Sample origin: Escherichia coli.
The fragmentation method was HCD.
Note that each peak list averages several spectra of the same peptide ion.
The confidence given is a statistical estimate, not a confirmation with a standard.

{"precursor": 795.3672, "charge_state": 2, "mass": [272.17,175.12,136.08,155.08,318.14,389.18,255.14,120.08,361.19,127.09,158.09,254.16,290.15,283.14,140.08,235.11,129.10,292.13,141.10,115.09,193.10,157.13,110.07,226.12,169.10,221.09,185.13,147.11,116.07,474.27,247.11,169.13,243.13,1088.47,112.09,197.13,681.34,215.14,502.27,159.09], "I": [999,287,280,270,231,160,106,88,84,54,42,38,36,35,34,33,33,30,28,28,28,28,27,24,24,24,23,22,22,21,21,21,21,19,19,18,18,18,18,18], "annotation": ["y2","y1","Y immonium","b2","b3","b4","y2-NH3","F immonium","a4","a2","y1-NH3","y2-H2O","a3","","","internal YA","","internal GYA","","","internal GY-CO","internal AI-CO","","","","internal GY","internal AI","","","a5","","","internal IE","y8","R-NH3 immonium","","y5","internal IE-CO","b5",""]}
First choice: PGYAIEYDFFDPR (0.99)
Calculated mass: 1588.7198 Da
Species: Escherichia coli
Order taken from the database: P1-G2, E6-D8, F9-D11